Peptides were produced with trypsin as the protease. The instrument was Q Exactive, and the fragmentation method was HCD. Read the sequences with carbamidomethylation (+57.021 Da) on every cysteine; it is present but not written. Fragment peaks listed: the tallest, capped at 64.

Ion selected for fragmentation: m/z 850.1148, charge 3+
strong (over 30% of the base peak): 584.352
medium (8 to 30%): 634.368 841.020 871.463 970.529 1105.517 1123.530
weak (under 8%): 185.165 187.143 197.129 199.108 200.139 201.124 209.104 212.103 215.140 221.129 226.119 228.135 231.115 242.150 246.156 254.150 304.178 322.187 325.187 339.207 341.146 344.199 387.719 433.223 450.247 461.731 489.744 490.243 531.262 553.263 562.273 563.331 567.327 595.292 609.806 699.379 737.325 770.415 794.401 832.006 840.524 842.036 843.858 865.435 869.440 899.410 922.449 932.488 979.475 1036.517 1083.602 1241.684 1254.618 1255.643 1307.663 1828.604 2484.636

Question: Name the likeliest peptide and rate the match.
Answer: HALQLACAGGGSLAGTLVTADPQIAR, probability 0.99

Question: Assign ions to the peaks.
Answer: y2 246.16; y5 584.35; y6 699.38; y7 770.42; y8 871.46; y9 970.53; y12 1241.68; b2 209.10; b3 322.19; b4 450.25; b5 563.33; b6 634.37; b7 794.40; b8 865.44; b8(2+) 433.22; b9 922.45; b9(2+) 461.73; b10 979.48; b10(2+) 490.24; b12 1123.53; b12(2+) 562.27; b14 1307.66; y5-17 567.33; b3-18 304.18; b12-18 1105.52; b12-18(2+) 553.26; b13-18(2+) 609.81; internal TL-28 187.14; internal TL-18 197.13; internal SL 201.12; internal TL 215.14; internal PQ 226.12; internal LQ 242.15; internal DPQ 341.15

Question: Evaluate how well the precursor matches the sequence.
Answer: The m/z should be 850.1149 in theory, so the error is -0.1 ppm.

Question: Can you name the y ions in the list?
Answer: y2, y5, y6, y7, y8, y9 and y12.